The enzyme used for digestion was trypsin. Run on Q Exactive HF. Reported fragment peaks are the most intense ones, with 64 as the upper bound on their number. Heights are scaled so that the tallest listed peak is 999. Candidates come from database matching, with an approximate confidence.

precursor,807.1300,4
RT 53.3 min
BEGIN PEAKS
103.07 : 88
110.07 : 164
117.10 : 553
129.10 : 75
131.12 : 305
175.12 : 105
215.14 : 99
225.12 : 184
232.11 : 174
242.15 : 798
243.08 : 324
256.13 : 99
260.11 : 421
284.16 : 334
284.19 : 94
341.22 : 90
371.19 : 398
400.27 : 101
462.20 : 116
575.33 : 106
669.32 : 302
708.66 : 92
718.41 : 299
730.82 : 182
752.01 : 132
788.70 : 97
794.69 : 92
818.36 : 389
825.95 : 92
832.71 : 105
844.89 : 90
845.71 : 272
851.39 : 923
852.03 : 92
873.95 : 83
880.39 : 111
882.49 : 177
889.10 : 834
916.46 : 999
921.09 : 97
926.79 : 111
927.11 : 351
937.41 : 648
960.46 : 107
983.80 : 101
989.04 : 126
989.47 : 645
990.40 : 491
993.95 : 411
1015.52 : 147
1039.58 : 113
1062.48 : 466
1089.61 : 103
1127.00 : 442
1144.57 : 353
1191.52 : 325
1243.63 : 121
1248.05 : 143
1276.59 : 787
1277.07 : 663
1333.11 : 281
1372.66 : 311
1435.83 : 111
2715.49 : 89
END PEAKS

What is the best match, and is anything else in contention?
VC[Carbamidomethyl]STLLGLEEHLNALDRAAGDGDC[Carbamidomethyl]GTTHSR, very high, 99%

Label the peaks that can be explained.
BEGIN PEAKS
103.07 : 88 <?>
110.07 : 164 <imm(H)>
117.10 : 553 <?>
129.10 : 75 <?>
131.12 : 305 <?>
175.12 : 105 <y1>
215.14 : 99 <int. TL>
225.12 : 184 <?>
232.11 : 174 <a2>
242.15 : 798 <?>
243.08 : 324 <?>
256.13 : 99 <?>
260.11 : 421 <b2>
284.16 : 334 <?>
284.19 : 94 <int. LLG>
341.22 : 90 <?>
371.19 : 398 <?>
400.27 : 101 <?>
462.20 : 116 <int. C[Carbamidomethyl]STL>
575.33 : 106 <?>
669.32 : 302 <?>
708.66 : 92 <y20+++>
718.41 : 299 <?>
730.82 : 182 <y14++>
752.01 : 132 <?>
788.70 : 97 <?>
794.69 : 92 <y22+++>
818.36 : 389 <y7>
825.95 : 92 <?>
832.71 : 105 <?>
844.89 : 90 <y16++>
845.71 : 272 <?>
851.39 : 923 <y24+++>
852.03 : 92 <?>
873.95 : 83 <?>
880.39 : 111 <y17++>
882.49 : 177 <?>
889.10 : 834 <y25+++>
916.46 : 999 <?>
921.09 : 97 <?>
926.79 : 111 <y26+++>
927.11 : 351 <?>
937.41 : 648 <y18++>
960.46 : 107 <y27+++>
983.80 : 101 <?>
989.04 : 126 <?>
989.47 : 645 <y28+++>
990.40 : 491 <y9>
993.95 : 411 <y19++>
1015.52 : 147 <?>
1039.58 : 113 <?>
1062.48 : 466 <y20++>
1089.61 : 103 <?>
1127.00 : 442 <y21++>
1144.57 : 353 <?>
1191.52 : 325 <y22++>
1243.63 : 121 <?>
1248.05 : 143 <y23++>
1276.59 : 787 <y24++>
1277.07 : 663 <?>
1333.11 : 281 <y25++>
1372.66 : 311 <?>
1435.83 : 111 <?>
2715.49 : 89 <?>
END PEAKS

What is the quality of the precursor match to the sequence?
By calculation the m/z is 807.1307, which means an error of -0.9 ppm.

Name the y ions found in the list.
y1, y7, y9, y14, y16, y17, y18, y19, y20, y21, y22, y23, y24, y25, y26, y27 and y28.

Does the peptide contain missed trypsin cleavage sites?
Yes; the enzyme missed 1, after R17.